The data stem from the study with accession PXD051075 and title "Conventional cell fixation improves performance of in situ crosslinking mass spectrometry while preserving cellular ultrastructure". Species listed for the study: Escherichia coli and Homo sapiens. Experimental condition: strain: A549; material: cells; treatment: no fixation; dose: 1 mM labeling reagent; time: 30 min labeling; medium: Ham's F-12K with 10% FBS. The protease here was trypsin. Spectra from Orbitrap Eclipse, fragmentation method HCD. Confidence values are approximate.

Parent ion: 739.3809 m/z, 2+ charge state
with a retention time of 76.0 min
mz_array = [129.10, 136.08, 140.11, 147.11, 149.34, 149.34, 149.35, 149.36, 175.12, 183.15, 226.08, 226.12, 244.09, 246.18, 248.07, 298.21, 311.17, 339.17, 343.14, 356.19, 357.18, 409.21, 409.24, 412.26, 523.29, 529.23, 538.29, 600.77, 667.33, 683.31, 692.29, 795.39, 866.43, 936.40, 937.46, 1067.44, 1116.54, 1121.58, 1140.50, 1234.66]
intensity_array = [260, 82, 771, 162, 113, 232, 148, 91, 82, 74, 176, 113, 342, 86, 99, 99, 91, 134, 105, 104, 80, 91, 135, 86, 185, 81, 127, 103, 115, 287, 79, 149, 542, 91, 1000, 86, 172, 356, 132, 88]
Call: ENLK(prop)AAQEEYVK
Estimated confidence: high
Not ruled out: none
Elemental formula: C65H104N16O23
Calculated monoisotopic mass: 1476.7460 Da
Precursor mass error: +0.8 ppm
Share of listed intensity explained: 57%
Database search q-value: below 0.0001
Species: Homo sapiens
Measured neutral mass: 1476.747 Da
Order not shown by the fragments: E1-N2
Ion assignments: 937.46 -> y8; 866.43 -> y7; 1121.58 -> y9; 244.09 -> b2; 129.10 -> y1-H2O; 523.29 -> b4-H2O; 226.08 -> b2-H2O; 147.11 -> y1; 795.39 -> y6; 409.24 -> y3; 339.17 -> b3-H2O; 538.29 -> y4; 667.33 -> y5; 298.21 -> int(LK(prop)); 1234.66 -> y10; 412.26 -> int(NLK(prop)); 246.18 -> y2; 136.08 -> immonium Y; 357.18 -> b3